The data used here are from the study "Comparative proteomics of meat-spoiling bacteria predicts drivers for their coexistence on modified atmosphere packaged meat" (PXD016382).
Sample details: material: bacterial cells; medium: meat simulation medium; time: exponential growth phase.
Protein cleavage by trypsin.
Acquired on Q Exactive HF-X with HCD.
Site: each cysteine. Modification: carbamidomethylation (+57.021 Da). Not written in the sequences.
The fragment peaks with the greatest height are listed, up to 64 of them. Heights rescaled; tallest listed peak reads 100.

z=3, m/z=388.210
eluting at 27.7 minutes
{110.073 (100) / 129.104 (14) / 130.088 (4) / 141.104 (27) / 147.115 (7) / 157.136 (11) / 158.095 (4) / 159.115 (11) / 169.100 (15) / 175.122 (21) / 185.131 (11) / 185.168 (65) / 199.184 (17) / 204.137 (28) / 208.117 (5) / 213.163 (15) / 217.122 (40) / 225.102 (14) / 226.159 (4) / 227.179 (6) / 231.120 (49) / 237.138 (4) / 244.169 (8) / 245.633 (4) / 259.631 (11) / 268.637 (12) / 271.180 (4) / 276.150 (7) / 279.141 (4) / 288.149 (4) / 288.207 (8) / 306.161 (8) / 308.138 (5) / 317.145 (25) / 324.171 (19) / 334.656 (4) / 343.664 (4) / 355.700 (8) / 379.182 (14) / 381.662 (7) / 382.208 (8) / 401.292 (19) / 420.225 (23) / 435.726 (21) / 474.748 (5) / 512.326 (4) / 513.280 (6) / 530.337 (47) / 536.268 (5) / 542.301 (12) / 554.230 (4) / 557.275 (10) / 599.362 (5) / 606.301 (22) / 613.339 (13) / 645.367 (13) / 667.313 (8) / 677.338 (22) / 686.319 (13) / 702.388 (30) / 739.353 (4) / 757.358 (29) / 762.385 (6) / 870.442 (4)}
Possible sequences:
1. HSVHGN(+0.98)ELLR [0.99]
Modifications: deamidation on N6
Elemental formula: C49H79N17O16
Cleavages seen: 9 of 9
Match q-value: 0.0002
Source protein: GMP synthase [glutamine-hydrolyzing] (guaA, A0A1D2LS55)
Residues: 175-184
Observed mass: 1161.608 Da
Fragment ions:
* 175.122 = y1
* 288.207 = y2
* 401.292 = y3
* 530.337 = y4
* 645.367 = y5
* 702.388 = y6
* 420.225 = y7^2
* 513.280 = y9^2
* 225.102 = b2
* 324.171 = b3
* 231.120 = b4^2
* 259.631 = b5^2
* 317.145 = b6^2
* 158.095 = y1-17
* 271.180 = y2-17
* 512.326 = y4-18
* 306.161 = b3-18
* 308.138 = b6-18^2
* 382.208 = parent-18^3
* 199.184 = int. LL-28
* 227.179 = int. LL
* 237.138 = int. VH
* 110.073 = imm(H)